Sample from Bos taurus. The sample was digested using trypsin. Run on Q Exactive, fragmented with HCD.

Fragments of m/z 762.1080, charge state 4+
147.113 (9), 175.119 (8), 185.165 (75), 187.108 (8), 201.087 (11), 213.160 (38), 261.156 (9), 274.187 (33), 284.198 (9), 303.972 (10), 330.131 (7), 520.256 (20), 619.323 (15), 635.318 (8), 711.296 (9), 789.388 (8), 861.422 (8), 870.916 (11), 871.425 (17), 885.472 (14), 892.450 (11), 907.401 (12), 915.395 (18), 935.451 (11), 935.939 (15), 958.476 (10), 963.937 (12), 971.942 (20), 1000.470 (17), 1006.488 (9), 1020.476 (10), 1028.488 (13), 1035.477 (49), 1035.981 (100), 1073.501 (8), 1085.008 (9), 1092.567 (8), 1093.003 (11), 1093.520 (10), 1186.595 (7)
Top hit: HNLC(cam)GETEEEM(ox)IRVDILENQVMDVR (confidence 90%)
Mods: carbamidomethylation on C4 and oxidation on M11; Error: +0.9 ppm; Explained intensity: 22%; Bond coverage: 9 of 24; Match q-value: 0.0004; Measured neutral mass: 3044.403 Da; Stretches of unproven order: H1-E6, T7-D15, N19-Q20, M22-D23
Explained peaks:
147.113 9 none
175.119 8 y1
185.165 75 none
187.108 8 none
201.087 11 none
213.160 38 none
261.156 9 none
274.187 33 y2
284.198 9 none
303.972 10 none
330.131 7 none
520.256 20 y4
619.323 15 y5
635.318 8 none
711.296 9 b6
789.388 8 none
861.422 8 y7
870.916 11 none
871.425 17 none
885.472 14 none
892.450 11 none
907.401 12 none
915.395 18 b15++
935.451 11 none
935.939 15 none
958.476 10 none
963.937 12 none
971.942 20 b16++
1000.470 17 none
1006.488 9 none
1020.476 10 none
1028.488 13 b17++
1035.477 49 none
1035.981 100 none
1073.501 8 none
1085.008 9 none
1092.567 8 none
1093.003 11 b18++
1093.520 10 none
1186.595 7 none
Another precursor seems to contribute: LVAEEYYEVLDHC(cam)SSILNK, charge 3, m/z 761.37; its peaks: y1 147.113 | b2 213.160 | y2 261.156 | b3 284.198 | y8 958.476 | y9 1073.501 | y10 1186.595